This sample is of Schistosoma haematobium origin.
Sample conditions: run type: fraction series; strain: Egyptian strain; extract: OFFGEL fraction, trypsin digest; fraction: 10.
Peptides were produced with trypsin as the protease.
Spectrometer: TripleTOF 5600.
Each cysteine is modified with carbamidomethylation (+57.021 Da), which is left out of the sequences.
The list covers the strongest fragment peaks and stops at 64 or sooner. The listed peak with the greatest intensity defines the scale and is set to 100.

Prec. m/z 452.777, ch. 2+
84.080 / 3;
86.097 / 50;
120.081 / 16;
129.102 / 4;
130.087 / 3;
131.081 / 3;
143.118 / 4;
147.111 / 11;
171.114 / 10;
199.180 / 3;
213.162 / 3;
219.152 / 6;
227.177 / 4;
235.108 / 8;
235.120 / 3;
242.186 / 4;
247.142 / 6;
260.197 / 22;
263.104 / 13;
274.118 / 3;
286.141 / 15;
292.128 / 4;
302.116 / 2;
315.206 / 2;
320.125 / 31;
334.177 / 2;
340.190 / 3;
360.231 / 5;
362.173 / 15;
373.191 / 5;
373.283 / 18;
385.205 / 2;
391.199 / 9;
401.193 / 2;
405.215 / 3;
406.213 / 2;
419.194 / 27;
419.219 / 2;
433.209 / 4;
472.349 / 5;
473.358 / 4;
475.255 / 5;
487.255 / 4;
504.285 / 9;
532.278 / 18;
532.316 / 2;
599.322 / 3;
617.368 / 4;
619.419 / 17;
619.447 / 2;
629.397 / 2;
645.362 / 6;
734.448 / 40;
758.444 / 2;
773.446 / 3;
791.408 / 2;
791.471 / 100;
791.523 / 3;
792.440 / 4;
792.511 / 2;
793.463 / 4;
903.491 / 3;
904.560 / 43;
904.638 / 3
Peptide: LGDFVILK (confident, 99%)
Formula: C44H73N9O11 | Calculated monoisotopic mass: 903.5430 Da | Observed mass: 903.539 Da | Residues the ladder does not order: none
Labelled peaks: 84.08 (immonium K-NH3); 86.10 (immonium L/I); 120.08 (immonium F); 129.10 (y1-H2O); 130.09 (y1-NH3); 143.12 (a2); 147.11 (y1); 171.11 (b2); 199.18 (int IL-CO); 213.16 (int VI); 227.18 (int IL); 235.11 (int DF-CO); 242.19 (y2-H2O); 260.20 (y2); 263.10 (int DF); 286.14 (b3); 320.13 (int GDF); 360.23 (int FVI); 362.17 (int DFV); 373.28 (y3); 405.22 (a4); 419.19 (int GDFV); 433.21 (b4); 472.35 (y4); 475.26 (int DFVI); 504.29 (a5); 532.28 (b5); 617.37 (a6); 619.42 (y5); 645.36 (b6); 734.45 (y6); 758.44 (b7); 791.47 (y7)